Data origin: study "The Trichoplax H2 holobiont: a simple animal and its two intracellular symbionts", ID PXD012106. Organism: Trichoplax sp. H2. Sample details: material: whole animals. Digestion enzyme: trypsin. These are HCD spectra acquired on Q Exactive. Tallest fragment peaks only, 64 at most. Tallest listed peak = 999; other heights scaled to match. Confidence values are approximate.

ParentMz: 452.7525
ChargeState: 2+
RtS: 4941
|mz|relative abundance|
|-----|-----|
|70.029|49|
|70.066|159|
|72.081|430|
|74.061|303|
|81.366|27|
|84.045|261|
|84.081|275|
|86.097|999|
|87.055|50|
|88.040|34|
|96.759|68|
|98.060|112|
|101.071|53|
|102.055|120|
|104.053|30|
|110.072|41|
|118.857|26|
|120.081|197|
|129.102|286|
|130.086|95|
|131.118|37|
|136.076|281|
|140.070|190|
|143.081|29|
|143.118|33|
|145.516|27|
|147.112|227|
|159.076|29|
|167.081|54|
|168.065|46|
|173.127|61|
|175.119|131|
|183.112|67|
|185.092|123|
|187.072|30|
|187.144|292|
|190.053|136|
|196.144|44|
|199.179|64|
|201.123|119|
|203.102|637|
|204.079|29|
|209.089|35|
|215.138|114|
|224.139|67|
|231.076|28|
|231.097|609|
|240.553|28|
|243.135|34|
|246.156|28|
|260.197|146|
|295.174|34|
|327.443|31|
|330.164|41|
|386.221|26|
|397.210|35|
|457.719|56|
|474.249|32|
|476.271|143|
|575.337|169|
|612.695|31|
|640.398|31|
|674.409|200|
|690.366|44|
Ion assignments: {"y1 +K": 147.11, "y2 +L": 260.20, "y4 +SE": 476.27, "y5 +V": 575.34, "y6 +V": 674.41, "b2 +TE": 231.10, "b3 +V": 330.16, "y1-H2O": 129.10, "y1-NH3": 130.09, "a1": 74.06, "a2": 203.10, "internal EL-CO": 215.14, "internal EL": 243.14, "V immonium": 72.08, "E-H2O immonium": 84.05, "K-NH3 immonium": 84.08, "L/I immonium": 86.10, "E immonium": 102.06}
Peptide call: TEVVSELK (98%)
Chemical formula: C39H69N9O15
Calculated monoisotopic mass: 903.4913 Da
Error: -1.0 ppm
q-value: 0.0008